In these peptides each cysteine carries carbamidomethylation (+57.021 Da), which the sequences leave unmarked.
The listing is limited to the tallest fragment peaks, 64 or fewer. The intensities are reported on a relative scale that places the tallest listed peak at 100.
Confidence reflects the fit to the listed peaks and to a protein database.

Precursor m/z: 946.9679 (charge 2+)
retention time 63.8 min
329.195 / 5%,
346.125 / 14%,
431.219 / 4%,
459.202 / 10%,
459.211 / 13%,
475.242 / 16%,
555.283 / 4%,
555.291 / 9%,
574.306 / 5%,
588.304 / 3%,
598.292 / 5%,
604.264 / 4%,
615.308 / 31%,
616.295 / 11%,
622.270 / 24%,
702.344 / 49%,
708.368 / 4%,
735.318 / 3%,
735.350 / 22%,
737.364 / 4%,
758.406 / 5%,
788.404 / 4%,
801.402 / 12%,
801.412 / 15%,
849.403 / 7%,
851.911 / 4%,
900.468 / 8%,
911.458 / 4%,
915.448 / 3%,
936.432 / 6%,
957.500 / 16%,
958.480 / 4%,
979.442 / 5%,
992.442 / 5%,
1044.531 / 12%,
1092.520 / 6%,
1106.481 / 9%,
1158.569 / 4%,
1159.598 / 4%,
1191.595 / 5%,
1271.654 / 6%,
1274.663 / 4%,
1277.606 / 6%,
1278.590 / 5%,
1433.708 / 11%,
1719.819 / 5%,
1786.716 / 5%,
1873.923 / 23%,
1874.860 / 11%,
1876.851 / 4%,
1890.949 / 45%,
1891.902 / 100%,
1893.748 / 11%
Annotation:
- b3, 346.125
- b4, 459.211
- y5-NH3, 598.292
- b5-H2O, 604.264
- y5, 615.308
- b5, 622.270
- y6, 702.344
- b6, 735.350
- y7, 801.412
- b7, 849.403
- y8, 900.468
- b8, 936.432
- y9, 957.500
- y10, 1044.531
- b10, 1092.520
- y11, 1158.569
- b11, 1191.595
- y12, 1271.654
Best hit: TDEIYINSGVVSPDEVR
Estimated confidence: 99%
Close rivals: none close
Theoretical neutral mass: 1891.9163 Da | Mass error: +2.6 ppm | Matched intensity: 41% | Specificity: one end was not made by the enzyme

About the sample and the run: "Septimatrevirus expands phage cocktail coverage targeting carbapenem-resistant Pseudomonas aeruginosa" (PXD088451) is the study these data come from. Septimatrevirus and Pbunavirus phages were isolated and characterized for host range against carbapenem-resistant Pseudomonas aeruginosa, cytotoxicity and cocktail stability. Proteomics was used to characterize a purified phage preparation (virion proteins); a single run is deposited. Proteins extracted in SDT buffer at 95°C, FASP digestion with trypsin, peptides extracted with formic acid/acetonitrile into PEG-preloaded vials; nanoLC (RSLC, 2-column, 108 min) DDA on timsTOF HT. Digest: trypsin. MS/MS acquired on timsTOF HT.